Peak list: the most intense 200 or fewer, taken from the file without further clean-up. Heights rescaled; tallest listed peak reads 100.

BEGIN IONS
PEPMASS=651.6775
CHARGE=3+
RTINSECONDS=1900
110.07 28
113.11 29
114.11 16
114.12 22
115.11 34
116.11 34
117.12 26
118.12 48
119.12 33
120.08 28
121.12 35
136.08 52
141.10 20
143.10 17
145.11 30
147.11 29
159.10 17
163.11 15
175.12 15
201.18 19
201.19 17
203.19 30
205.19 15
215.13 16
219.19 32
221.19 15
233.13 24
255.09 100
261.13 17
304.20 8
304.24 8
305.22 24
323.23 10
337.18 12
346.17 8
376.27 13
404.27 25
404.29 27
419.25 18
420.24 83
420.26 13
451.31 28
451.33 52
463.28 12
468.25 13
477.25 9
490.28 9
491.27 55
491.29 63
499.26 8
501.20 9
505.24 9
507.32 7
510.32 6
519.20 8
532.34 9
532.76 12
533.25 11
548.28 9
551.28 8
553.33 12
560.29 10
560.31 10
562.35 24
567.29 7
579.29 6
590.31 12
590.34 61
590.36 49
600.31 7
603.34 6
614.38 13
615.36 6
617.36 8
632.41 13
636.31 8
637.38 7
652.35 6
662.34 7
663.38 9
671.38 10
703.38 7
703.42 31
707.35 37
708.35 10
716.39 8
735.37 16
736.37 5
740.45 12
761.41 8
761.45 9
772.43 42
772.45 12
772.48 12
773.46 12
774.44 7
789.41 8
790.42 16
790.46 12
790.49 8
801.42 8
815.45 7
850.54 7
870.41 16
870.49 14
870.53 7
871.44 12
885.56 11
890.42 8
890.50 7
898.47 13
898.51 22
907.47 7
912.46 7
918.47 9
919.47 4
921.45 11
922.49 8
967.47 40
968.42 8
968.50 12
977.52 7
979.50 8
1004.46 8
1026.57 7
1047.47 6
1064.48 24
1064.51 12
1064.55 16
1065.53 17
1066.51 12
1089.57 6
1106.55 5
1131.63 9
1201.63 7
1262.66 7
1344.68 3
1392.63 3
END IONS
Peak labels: 560.29 y5, 707.35 y6, 870.41 y7, 967.47 y8, 1064.51 y9, 532.76 y9(2+), 420.24 b1, 491.29 b2, 590.34 b3, 703.42 b4, 790.46 b5, 1047.47 y9-17, 772.45 b5-18, 463.28 a2, 562.35 a3, 113.11 reporter, 114.11 reporter, 114.12 reporter, 115.11 reporter, 116.11 reporter, 117.12 reporter, 118.12 reporter, 119.12 reporter, 708.35 y6+i
Top hit: (+304.21)-DAVISVPPYFGQAER
Est. probability: 99%
Theoretical neutral mass: 1952.0310 Da
Backbone bonds with an ion: 10 of 14
Neutral mass: 1952.011 Da
Order not fixed by the main ion series: G11-R15

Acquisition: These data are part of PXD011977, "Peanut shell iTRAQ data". Organism(s): Arachis hypogaea. Experimental condition: run type: fraction series; material: shell; extract: high-pH reversed-phase peptide fraction; itraq channels: mixed treatment conditions. Digestion: trypsin. Acquired on TripleTOF 5600.